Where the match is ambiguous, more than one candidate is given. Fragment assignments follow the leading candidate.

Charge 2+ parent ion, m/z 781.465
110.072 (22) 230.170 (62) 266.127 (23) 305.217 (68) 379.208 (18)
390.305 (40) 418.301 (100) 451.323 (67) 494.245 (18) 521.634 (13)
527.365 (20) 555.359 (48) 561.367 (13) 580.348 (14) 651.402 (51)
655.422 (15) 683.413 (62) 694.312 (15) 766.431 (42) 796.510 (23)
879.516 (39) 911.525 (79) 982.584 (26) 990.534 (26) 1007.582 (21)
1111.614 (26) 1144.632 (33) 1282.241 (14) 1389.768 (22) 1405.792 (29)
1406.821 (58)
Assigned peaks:
451.323 → y1
651.402 → y3
766.431 → y4
879.516 → y5
1007.582 → y6
1144.632 → y7
418.301 → b1
555.359 → b2
683.413 → b3
796.510 → b4
911.525 → b5
1111.614 → b7
390.305 → a1
527.365 → a2
655.422 → a3
266.127 → internal HQ
379.208 → internal HQL
110.072 → imm H
305.217 → cleaved tag
Assignment: (+304.21)-LHQLDAEK(+304.21)
Probability: 0.99
Mods: a TMTpro tag on the N-terminus and a TMTpro tag on K8
Molecular formula: C57[13C]14H118N14[15N]4O20
Theoretical neutral mass: 1560.9121 Da
Bonds covered: 6 of 7
Organism: Mus musculus
Stretches of unproven order: A6-E7

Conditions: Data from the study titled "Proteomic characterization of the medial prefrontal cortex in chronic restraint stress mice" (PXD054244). This one is from Mus musculus. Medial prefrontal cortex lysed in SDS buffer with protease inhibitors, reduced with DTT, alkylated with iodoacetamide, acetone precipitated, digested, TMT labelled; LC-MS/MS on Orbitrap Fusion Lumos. Recorded for this sample: material: medial prefrontal cortex. Proteolysis: trypsin. Data were collected on Orbitrap Fusion Lumos.